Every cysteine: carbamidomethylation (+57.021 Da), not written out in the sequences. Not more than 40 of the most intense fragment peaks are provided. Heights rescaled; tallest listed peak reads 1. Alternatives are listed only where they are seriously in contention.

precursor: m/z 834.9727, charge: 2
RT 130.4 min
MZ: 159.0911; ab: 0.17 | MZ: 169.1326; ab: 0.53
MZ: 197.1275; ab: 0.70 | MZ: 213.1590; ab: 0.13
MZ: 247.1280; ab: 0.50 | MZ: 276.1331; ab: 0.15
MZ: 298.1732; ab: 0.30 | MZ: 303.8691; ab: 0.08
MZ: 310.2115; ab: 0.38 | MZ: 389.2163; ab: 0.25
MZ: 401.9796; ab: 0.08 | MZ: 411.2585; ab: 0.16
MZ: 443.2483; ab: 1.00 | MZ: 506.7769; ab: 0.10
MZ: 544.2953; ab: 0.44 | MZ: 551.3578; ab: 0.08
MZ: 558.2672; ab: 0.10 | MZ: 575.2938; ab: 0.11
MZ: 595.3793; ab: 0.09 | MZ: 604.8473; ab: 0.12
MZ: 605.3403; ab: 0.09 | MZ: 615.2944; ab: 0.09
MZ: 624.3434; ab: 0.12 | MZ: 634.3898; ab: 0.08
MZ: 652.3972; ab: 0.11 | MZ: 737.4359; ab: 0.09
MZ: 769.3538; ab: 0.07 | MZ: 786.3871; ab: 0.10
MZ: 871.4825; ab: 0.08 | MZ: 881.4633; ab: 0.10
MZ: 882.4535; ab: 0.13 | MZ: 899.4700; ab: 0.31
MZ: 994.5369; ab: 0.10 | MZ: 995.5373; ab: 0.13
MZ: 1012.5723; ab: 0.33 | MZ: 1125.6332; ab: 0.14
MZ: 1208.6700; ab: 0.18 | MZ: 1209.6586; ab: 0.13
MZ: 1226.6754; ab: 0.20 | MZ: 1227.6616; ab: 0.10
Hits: {"QFLWGPGLLITPVLD": "very strong"}
PTMs: none; Calculated monoisotopic mass: 1667.9287 Da; Residues the ladder does not order: Q1-F2, G5-G7, P12-V13, L14-D15
Matched peaks: 247.13 (y(2)), 443.25 (y(4)), 544.30 (y(5)), 276.13 (b(2)), 389.22 (b(3)), 575.29 (b(4)), 786.39 (b(7)), 899.47 (b(8)), 1125.63 (b(10)), 1226.68 (b(11)), 558.27 (b(4)-NH3), 615.29 (b(5)-NH3), 881.46 (b(8)-H2O), 882.45 (b(8)-NH3), 994.54 (b(9)-H2O), 995.54 (b(9)-NH3), 1208.67 (b(11)-H2O), 1209.66 (b(11)-NH3), 871.48 (a(8)), 169.13 (PV-CO internal), 197.13 (PV internal), 213.16 (VL internal), 298.17 (TPV internal), 310.21 (PVL internal), 411.26 (ITPV internal), 595.38 (PGLLIT internal), 159.09 (imm(W))

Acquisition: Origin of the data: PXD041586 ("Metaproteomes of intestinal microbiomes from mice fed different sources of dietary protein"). The sample: strain: C57BL/6J; material: feces; treatment: 20% casein protein diet. Digested with trypsin. For these measurements the instrument was Q Exactive HF and fragmentation was done by HCD.